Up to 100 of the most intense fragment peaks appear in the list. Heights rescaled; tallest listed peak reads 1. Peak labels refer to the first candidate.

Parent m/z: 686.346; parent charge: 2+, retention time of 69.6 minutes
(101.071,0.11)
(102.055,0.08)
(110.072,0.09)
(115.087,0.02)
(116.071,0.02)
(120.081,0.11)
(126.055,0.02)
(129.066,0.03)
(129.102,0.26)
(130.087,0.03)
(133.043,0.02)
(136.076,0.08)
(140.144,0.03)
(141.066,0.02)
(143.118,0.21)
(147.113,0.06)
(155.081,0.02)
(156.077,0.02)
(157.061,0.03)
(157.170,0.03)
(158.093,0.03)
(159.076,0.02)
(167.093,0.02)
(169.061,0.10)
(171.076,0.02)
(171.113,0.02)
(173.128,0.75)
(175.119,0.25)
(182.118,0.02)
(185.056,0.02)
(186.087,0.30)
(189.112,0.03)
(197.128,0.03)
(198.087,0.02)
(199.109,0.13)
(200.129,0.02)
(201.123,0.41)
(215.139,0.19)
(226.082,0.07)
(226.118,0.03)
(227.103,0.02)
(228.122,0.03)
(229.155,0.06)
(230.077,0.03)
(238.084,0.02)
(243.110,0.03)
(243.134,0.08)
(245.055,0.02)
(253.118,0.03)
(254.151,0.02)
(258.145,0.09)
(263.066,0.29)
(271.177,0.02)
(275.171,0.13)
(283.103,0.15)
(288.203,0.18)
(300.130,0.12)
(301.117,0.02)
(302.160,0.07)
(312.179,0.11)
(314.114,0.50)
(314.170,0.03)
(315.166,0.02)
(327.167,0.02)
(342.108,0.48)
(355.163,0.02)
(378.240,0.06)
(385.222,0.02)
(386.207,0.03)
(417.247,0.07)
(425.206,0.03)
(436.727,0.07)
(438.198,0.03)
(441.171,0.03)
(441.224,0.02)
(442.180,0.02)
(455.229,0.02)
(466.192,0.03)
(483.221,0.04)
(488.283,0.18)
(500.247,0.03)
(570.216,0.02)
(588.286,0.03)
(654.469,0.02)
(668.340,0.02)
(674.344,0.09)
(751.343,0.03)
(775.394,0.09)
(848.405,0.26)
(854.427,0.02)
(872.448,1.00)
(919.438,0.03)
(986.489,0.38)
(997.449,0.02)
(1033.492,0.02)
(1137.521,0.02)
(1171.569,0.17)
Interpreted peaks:
101.071	imm Q
102.055	imm E
143.118	internal-LG-CO
158.093	y1-NH3
171.113	internal-LG
173.128	a2
175.119	y1
186.087	internal-GQ
199.109	internal-PT
201.123	b2
215.139	internal-EL-CO
243.110	internal-QN
243.134	internal-EL
258.145	b3
271.177	y2-NH3
288.203	y2
300.130	internal-GQN
314.170	internal-AEL
386.207	b4
417.247	y3
436.727	y7++
483.221	b5-NH3
488.283	y4
500.247	b5
674.344	y5
775.394	y6
872.448	y7
986.489	y8
1171.569	y10
Interpretation: SLGQNPTE(cam)AELR (probable)
Monoisotopic mass: 1370.6790 Da
Intensity explained: 56%
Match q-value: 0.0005
Protein's organism: Homo sapiens
Residues the ladder does not order: S1-L2

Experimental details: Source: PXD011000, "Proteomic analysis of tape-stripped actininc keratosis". The analysed material came from Homo sapiens. Sample details: material: skin stratum corneum (tape strip); clinical group: actinic keratosis lesion. Peptides were generated by digestion with trypsin. Acquisition details: instrument Q Exactive, fragmentation HCD.